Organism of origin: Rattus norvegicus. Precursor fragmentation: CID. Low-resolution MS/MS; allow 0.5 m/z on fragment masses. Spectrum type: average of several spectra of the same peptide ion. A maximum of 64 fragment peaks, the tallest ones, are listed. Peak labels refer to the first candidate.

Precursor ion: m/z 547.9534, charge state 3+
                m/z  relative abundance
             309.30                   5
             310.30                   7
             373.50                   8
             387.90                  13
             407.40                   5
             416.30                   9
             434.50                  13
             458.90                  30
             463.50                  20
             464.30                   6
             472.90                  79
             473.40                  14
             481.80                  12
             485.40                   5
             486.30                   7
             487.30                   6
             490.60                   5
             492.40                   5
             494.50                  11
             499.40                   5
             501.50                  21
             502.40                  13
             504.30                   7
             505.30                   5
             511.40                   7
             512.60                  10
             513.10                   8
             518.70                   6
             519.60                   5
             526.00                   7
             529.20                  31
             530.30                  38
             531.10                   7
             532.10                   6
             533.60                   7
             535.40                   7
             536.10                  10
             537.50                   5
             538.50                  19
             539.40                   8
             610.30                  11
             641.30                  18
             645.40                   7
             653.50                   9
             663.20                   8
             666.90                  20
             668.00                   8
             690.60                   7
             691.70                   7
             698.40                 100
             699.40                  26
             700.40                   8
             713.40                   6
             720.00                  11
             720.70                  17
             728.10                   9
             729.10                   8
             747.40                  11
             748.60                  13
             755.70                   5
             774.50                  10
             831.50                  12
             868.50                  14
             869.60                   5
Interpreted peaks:
  698.40 y6
  472.90 b8++
  699.40 y6 13C
  501.50 b9++
  666.90 b12++
  641.30 y5
  868.50 y8
  748.60 b13++
  387.90 b6++
  831.50 b7
  494.50 y4
  610.30 b11++
  774.50 b6
  416.30 b7++
  310.30 y2
  645.40 b5
  869.60 y8 13C
  499.40 y9++
Assignment: C(+57.02)KGWLEGLGFALYK
Estimated probability: 0.99
PTMs: carbamidomethylation on C1
Chemical formula: C78H116N18O19S
Bond coverage: 9 of 13
From protein: Immunoglobulin superfamily member 1 (Igsf1, Q925N6)
Species: Rattus norvegicus